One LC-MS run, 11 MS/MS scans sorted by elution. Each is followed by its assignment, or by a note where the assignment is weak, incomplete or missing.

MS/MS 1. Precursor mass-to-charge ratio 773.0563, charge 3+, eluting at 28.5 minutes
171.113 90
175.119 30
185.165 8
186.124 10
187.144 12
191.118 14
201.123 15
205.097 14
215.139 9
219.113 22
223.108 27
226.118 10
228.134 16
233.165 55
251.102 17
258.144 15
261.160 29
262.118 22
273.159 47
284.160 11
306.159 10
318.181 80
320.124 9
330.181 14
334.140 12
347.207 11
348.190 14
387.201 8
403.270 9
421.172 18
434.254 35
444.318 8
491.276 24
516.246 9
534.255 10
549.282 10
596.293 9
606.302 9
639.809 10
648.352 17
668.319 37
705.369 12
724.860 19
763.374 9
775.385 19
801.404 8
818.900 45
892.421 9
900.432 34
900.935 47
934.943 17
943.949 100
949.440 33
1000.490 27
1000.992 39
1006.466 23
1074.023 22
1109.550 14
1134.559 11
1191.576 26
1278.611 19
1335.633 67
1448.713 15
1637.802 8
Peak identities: y1 = 175.119; y2 = 306.159; y3 = 434.254; y4 = 549.282; y5 = 648.352; y6 = 763.374; y7 = 892.421; y8 = 949.440; y9 = 1134.559; y10 = 1191.576; y10++ = 596.293; y11 = 1278.611; y11++ = 639.809; y12 = 1335.633; y12++ = 668.319; y13 = 1448.713; y13++ = 724.860; y14++ = 775.385; y15++ = 818.900; y16++ = 900.432; y17++ = 943.949; y18++ = 1000.490; y19++ = 1074.023; y20++ = 1109.550; b2 = 171.113; b3 = 318.181; y17-H2O++ = 934.943; int. TL-CO = 187.144; int. AF-CO = 191.118; int. LS = 201.123; int. TL = 215.139; int. AF = 219.113; int. SY-CO = 223.108; int. FL-CO = 233.165; int. SY = 251.102; int. LGS = 258.144; int. FL = 261.160; int. FLS-H2O = 330.181; int. FLS = 348.190; int. GSGK[Carbamidomethyl] = 387.201; y16++ isotope = 900.935; y18++ isotope = 1000.992
Peptide call: VAFLSYSTLGSGK[Carbamidomethyl]GEDVDKMR - 0.65; or VAFLSYSTLGSGKGE[Carbamidomethyl]DVDKMR - 0.05
Localization is not certain.

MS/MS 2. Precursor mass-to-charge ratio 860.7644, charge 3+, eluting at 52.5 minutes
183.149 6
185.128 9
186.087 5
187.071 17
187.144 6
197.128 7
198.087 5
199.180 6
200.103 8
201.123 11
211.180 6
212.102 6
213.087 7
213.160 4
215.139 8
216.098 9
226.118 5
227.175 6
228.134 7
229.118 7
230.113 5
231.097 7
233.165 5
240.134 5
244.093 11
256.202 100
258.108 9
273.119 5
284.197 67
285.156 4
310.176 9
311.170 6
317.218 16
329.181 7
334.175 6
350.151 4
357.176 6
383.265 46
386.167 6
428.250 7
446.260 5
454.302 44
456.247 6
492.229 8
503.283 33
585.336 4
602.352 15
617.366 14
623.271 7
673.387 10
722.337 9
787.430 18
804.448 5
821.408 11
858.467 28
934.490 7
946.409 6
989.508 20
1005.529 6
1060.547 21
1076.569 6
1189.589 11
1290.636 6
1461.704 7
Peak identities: y3 = 317.218; y4 = 446.260; y5 = 503.283; y6 = 602.352; y7 = 673.387; y8 = 787.430; y9 = 858.467; y10 = 989.508; y11 = 1060.547; y12 = 1189.589; y15 = 1461.704; b2 = 284.197; b3 = 383.265; b4 = 454.302; b5 = 617.366; b11 = 1290.636; y4-H2O = 428.250; a2 = 256.202; int. AN = 186.087; int. GE = 187.071; int. SQ-H2O = 198.087; int. QT-H2O = 212.102; int. TE-H2O = 213.087; int. IV = 213.160; int. SQ = 216.098; int. AVG = 228.134; int. QT = 230.113; int. TE = 231.097; int. GEG = 244.093; int. TGN = 273.119; int. NAV = 285.156; int. VAY = 334.175; int. YW = 350.151; int. AVGE = 357.176
Peptide call: [Carbamidomethyl]-IIVAYWSQTGNTEAMANAVGEGIK - 0.75

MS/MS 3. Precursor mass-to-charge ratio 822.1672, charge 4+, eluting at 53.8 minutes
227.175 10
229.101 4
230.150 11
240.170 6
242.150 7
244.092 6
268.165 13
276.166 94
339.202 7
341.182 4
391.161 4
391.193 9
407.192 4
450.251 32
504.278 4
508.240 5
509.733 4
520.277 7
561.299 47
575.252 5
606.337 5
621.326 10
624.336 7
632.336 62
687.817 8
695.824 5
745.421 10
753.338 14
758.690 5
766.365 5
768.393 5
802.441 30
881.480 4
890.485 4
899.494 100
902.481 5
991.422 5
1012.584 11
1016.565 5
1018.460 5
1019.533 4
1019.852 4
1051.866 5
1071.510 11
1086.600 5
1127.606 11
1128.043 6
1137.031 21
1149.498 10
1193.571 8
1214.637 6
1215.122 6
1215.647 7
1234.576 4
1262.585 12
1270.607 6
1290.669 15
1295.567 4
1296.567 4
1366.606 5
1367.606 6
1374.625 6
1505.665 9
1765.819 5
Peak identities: y2 = 276.166; y3 = 391.193; y4 = 504.278; y5 = 561.299; y6 = 632.336; y7 = 745.421; y8 = 802.441; y9 = 899.494; y9++ = 450.251; y10 = 1012.584; y11 = 1127.606; y12 = 1290.669; y16++ = 890.485; y28+++ = 1051.866; b2 = 229.101; b8 = 991.422; b10 = 1149.498; b10++ = 575.252; b11 = 1262.585; b12++ = 695.824; b13 = 1505.665; b13++ = 753.338; b15 = 1765.819; b19++ = 1137.031; b20++ = 1193.571; b22++ = 1270.607; y9-H2O = 881.480; int. TK = 230.150; int. IQ = 242.150; int. QD = 244.092; int. IPG = 268.165; int. PGIA = 339.202; int. QDF = 391.161; int. KYD = 407.192; int. TKYD = 508.240; int. KYDI = 520.277
Peptide call: MPSNFREEGTIQDFLTKYDIPGIAGIDTR via the M+1 peak - 0.99
Chemical formula: C145H226N38O47S | Monoisotopic mass: 3283.6183 Da

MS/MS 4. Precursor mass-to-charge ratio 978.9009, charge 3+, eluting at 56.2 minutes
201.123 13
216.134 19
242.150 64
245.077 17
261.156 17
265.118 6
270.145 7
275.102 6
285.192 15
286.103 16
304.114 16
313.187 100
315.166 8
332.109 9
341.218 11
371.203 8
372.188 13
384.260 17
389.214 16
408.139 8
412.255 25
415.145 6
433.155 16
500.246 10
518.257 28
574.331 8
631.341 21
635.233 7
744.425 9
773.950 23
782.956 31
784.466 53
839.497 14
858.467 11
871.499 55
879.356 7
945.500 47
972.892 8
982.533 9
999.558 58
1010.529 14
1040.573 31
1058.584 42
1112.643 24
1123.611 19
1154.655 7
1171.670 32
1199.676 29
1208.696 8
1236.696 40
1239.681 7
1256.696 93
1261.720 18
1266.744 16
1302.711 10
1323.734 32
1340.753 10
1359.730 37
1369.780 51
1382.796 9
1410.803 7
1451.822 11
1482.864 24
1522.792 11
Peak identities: y5 = 574.331; y7 = 784.466; y8 = 871.499; y9 = 999.558; y10 = 1112.643; y11 = 1199.676; y12 = 1256.696; y13 = 1369.780; y14 = 1482.864; y23++ = 1261.720; b3 = 242.150; b4 = 313.187; b5 = 412.255; b10 = 1010.529; b11 = 1123.611; b12 = 1236.696; b13 = 1323.734; b14 = 1451.822; b15++ = 782.956; b16++ = 839.497; y9-NH3 = 982.533; b15-H2O++ = 773.950; b23-H2O++ = 1171.670; a4 = 285.192; a5 = 384.260; a12 = 1208.696; parent-NH3+++ = 972.892; int. LS = 201.123; int. SK = 216.134; int. VAAV = 341.218
Peptide call: AVAAVPSREELLSKLLGSLQSPITNLAR via the M+1 peak - 0.99
Chemical formula: C129H225N37O40 | Monoisotopic mass: 2932.6710 Da

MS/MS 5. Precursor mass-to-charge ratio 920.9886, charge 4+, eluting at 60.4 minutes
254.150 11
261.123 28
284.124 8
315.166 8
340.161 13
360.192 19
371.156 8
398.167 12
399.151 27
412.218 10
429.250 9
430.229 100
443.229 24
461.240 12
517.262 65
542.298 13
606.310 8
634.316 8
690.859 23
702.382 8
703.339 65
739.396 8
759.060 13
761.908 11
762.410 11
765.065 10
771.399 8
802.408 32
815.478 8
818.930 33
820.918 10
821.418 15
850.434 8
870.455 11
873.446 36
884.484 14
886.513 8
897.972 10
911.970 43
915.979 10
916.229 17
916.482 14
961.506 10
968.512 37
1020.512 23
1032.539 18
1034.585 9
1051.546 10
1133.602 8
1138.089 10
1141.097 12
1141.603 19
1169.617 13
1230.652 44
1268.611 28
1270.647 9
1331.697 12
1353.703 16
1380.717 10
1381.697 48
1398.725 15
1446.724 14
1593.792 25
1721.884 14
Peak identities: y4 = 430.229; y5 = 517.262; y6 = 703.339; y7 = 802.408; y8 = 873.446; y9 = 1020.512; y10 = 1133.602; y11 = 1230.652; y12 = 1331.697; y13 = 1446.724; y14 = 1593.792; y15 = 1721.884; y17++ = 961.506; y20++ = 1141.097; b13 = 1398.725; y3-H2O = 315.166; y4-H2O = 412.218; b4-H2O = 398.167; b4-NH3 = 399.151; b12-NH3 = 1268.611; b12-H2O++ = 634.316; b13-H2O = 1380.717; b13-NH3 = 1381.697; b13-H2O++ = 690.859; b15-H2O++ = 820.918; b16-H2O++ = 870.455; parent-H2O++++ = 915.979; parent-NH3++++ = 916.229; int. PY = 261.123; int. PEG = 284.124; int. PYV = 360.192; int. SPEG = 371.156; int. PLFA = 429.250; int. PYVT = 461.240; b15-H2O++ isotope = 821.418; parent-NH3++++ isotope = 916.482; y20++ isotope = 1141.603
Peptide call: QTGEVSLLDREGIPYVTVKFDTPLFAVWSPEGK via the M+2 peak - 0.90
Chemical formula: C170H260N40O51 | Monoisotopic mass: 3677.8981 Da

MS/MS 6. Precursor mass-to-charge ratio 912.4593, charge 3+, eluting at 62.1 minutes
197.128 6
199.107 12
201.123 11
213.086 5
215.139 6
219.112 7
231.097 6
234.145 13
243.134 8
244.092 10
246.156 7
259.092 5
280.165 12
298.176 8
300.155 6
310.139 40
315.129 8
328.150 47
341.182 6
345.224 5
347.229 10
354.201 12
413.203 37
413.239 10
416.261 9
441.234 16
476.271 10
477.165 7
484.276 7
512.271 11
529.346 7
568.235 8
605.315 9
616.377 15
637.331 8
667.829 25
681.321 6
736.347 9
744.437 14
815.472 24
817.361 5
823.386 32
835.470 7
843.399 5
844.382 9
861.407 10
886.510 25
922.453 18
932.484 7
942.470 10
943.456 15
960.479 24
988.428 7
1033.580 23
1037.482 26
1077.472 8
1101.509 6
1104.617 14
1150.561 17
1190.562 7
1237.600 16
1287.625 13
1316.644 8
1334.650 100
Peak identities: y2 = 234.145; y3 = 347.229; y4 = 476.271; y5 = 605.315; y6 = 736.347; y7 = 823.386; y8 = 922.453; y9 = 1037.482; y10 = 1150.561; y11 = 1237.600; y12 = 1334.650; y12++ = 667.829; b9 = 861.407; b10 = 960.479; b13 = 1287.625; y12-H2O = 1316.644; b7-NH3 = 568.235; b8-NH3 = 681.321; b9-H2O = 843.399; b9-NH3 = 844.382; b10-H2O = 942.470; b10-NH3 = 943.456; a10 = 932.484; int. VP = 197.128; int. PT = 199.107; int. SL = 201.123; int. TE-H2O = 213.086; int. EI-CO = 215.139; int. TE = 231.097; int. EI = 243.134; int. EE = 259.092; int. VPT-H2O = 280.165; int. VPT = 298.176; int. PTE-H2O = 310.139; int. PTE = 328.150; int. PSLD = 413.203; int. PTEI = 441.234; int. SMEE = 477.165; int. PSLDV = 512.271
Peptide call: GLANDGGLYVPTEIPSLDVSMEELSK via the M+1 peak - 0.99
Chemical formula: C119H192N28O43S | Monoisotopic mass: 2733.3419 Da

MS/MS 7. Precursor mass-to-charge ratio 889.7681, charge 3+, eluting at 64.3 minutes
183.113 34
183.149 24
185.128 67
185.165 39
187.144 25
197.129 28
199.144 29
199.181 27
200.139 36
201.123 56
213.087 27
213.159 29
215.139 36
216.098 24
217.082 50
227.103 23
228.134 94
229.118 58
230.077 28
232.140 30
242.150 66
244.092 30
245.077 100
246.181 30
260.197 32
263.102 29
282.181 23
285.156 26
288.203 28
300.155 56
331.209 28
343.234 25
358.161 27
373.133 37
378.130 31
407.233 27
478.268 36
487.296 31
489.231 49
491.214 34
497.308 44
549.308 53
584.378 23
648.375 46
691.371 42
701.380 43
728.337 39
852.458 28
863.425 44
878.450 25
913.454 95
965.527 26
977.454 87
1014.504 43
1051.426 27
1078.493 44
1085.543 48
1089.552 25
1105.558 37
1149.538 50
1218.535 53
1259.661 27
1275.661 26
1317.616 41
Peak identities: y2 = 232.140; y3 = 331.209; y5 = 487.296; y9 = 977.454; y9++ = 489.231; y10 = 1078.493; y11 = 1149.538; b2 = 242.150; b6 = 728.337; b10 = 1218.535; b11 = 1317.616; y7-CH4SO = 701.380; y9-CH4SO = 913.454; y10-CH4SO = 1014.504; y11-CH4SO = 1085.543; int. DFD = 378.130; int. LDFD = 491.214
Peptide call: IQNEGWLDFDVVVATPDM[Oxidation]MGVVGR via the M+3 peak - 0.45; or IQNEGWLDFDVVVATPDMM[Oxidation]GVVGR via the M+3 peak - 0.40
Localization is not certain.

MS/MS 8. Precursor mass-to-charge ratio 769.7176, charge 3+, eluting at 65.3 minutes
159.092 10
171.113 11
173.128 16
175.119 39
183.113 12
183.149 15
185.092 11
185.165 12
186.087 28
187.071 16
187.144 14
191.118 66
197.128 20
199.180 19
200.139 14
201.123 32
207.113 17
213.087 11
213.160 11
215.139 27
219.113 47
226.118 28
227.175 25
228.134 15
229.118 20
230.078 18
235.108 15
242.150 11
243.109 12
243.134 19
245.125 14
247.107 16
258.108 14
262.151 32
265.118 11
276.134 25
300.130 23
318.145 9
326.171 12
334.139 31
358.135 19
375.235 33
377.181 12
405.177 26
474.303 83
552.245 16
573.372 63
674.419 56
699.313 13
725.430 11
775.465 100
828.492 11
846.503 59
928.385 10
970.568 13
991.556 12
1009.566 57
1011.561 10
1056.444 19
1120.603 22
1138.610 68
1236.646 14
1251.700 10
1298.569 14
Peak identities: y1 = 175.119; y2 = 262.151; y3 = 375.235; y4 = 474.303; y5 = 573.372; y6 = 674.419; y7 = 775.465; y8 = 846.503; y9 = 1009.566; y10 = 1138.610; y11 = 1251.700; b2 = 219.113; b3 = 276.134; b4 = 405.177; b5 = 552.245; b6 = 699.313; b8 = 928.385; b9 = 1056.444; b11 = 1298.569; y2-NH3 = 245.125; y8-H2O = 828.492; y9-H2O = 991.556; y10-H2O = 1120.603; a2 = 191.118; a4 = 377.181; int. TV-CO = 173.128; int. TV-H2O = 183.113; int. VL-CO = 185.165; int. GE = 187.071; int. TV = 201.123; int. YA-CO = 207.113; int. VL = 213.160; int. IE-CO = 215.139; int. NN[Deamidated] = 230.078; int. YA = 235.108; int. QI = 242.150; int. IE = 243.134; int. FGE = 334.139; int. NN[Deamidated]Q = 358.135
Peptide call: AFGEFFNN[Deamidated]QIEYATTVVLSR - 0.60; or AFGEFFN[Deamidated]NQIEYATTVVLSR - 0.40
Localization is not certain.

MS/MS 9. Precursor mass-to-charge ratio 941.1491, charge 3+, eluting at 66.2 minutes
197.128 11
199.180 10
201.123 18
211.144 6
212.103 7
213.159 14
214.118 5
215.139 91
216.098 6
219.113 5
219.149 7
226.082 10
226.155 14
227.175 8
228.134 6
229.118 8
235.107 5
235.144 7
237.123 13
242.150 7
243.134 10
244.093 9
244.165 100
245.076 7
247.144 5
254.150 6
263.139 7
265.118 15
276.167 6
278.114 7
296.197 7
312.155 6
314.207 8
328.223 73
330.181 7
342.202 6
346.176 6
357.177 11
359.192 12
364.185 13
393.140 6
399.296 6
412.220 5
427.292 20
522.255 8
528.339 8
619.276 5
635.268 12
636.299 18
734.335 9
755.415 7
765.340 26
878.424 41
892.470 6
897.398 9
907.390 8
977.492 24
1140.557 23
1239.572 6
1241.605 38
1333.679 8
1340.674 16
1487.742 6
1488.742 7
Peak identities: y2 = 244.165; y3 = 359.192; y4 = 522.255; y5 = 636.299; y6 = 765.340; y7 = 878.424; y8 = 977.492; y9 = 1140.557; y10 = 1241.605; y11 = 1340.674; y12 = 1487.742; b2 = 215.139; b3 = 328.223; b4 = 427.292; b5 = 528.339; b14 = 1333.679; y2-H2O = 226.155; y5-NH3 = 619.276; b2-H2O = 197.128; a4 = 399.296; int. IL-CO = 199.180; int. VT = 201.123; int. LV = 213.159; int. TGG = 216.098; int. FV-CO = 219.149; int. EN-H2O = 226.082; int. IL = 227.175; int. SF = 235.107; int. YV-CO = 235.144; int. TY-CO = 237.123; int. LE = 243.134; int. EN = 244.093; int. FV = 247.144; int. YV = 263.139; int. TY = 265.118; int. NY = 278.114; int. LVT-H2O = 296.197; int. LVT = 314.207; int. VLE = 342.202; int. VTY-H2O = 346.176; int. LEN = 357.177; int. VTY = 364.185; int. NYD = 393.140; y12 isotope = 1488.742
Peptide call: TILVTGGTGSFGNQFVTYVLENYDPK via the M+1 peak - 0.98
Chemical formula: C129H194N30O41 | Monoisotopic mass: 2819.4018 Da

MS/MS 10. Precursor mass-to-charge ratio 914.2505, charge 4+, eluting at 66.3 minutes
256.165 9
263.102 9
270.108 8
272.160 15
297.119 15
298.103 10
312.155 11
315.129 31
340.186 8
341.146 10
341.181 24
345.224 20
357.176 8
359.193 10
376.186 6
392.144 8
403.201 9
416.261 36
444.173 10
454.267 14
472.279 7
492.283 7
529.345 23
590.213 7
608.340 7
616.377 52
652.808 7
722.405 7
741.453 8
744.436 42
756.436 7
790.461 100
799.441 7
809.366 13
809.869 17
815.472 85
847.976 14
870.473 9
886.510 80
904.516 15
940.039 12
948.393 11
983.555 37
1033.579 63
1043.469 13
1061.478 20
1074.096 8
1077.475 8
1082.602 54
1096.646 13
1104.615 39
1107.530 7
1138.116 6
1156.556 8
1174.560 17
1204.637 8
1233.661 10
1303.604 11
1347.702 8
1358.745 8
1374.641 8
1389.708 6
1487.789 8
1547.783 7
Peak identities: y13++ = 790.461; y14++ = 847.976; y15++ = 904.516; y16++ = 940.039; y19++ = 1082.602; y21++ = 1204.637; b3 = 256.165; b4 = 403.201; b8 = 870.473; b9 = 983.555; b9++ = 492.283; b10 = 1096.646; b12 = 1358.745; b13 = 1487.789; b28++ = 1547.783; y19-NH3++ = 1074.096; y20-H2O++ = 1138.116; int. SAL = 272.160; int. PEL = 340.186; int. PTSA = 357.176; int. LFD = 376.186; int. FDE = 392.144
Peptide call: ALAM[Oxidation]KPELLLFDEPTSALDPELEVEVLNIIRR via the M+3 peak - 0.90
Chemical formula: C164H272N40O51S | Monoisotopic mass: 3649.9641 Da

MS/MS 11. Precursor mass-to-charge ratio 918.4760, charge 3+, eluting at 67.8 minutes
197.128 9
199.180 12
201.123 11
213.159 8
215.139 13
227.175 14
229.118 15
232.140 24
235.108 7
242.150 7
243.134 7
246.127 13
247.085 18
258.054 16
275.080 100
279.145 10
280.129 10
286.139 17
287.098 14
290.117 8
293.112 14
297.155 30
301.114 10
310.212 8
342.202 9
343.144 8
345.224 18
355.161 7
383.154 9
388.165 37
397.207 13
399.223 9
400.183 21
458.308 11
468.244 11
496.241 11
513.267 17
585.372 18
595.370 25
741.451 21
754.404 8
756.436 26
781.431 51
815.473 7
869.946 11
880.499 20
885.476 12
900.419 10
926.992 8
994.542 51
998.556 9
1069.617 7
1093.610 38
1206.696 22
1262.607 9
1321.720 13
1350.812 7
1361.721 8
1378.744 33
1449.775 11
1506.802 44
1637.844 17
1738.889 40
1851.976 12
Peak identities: y2 = 232.140; y3 = 345.224; y4 = 458.308; y5 = 595.370; y7 = 781.431; y8 = 880.499; y9 = 994.542; y10 = 1093.610; y11 = 1206.696; y12 = 1321.720; y13 = 1378.744; y14 = 1449.775; y15 = 1506.802; y16 = 1637.844; y17 = 1738.889; y17++ = 869.946; y18 = 1851.976; b2 = 275.080; b3 = 388.165; b8 = 900.419; y13-NH3 = 1361.721; b2-NH3 = 258.054; a2 = 247.085; int. IT-H2O = 197.128; int. LL-CO = 199.180; int. DL-CO = 201.123; int. IV = 213.159; int. IT = 215.139; int. LL = 227.175; int. DL = 229.118; int. GDL = 286.139; int. NGD = 287.098; int. TMG = 290.117; int. GAGD = 301.114; int. DLL = 342.202; int. GDLL = 399.223; int. INGD = 400.183
Peptide call: NC[Carbamidomethyl]INGDLLITMGAGDIVNVGEHLLGR via the M+2 peak - 0.98
Chemical formula: C116H195N35O38S2 | Monoisotopic mass: 2750.3844 Da

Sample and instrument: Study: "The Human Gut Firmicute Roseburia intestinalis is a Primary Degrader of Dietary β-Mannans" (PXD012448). The biological material was derived from Roseburia intestinalis L1-82. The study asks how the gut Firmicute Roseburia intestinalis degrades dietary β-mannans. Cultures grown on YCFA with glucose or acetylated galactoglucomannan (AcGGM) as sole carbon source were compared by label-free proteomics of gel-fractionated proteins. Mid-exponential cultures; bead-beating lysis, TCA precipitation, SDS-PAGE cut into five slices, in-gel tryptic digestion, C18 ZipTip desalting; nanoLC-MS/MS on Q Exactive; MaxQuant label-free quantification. Recorded for this sample: strain: L1-82; genome: PRJNA30005; medium: YCFA with 0.5% glucose; time: mid-exponential phase. enzyme=trypsin. Instrument: Q Exactive, HCD.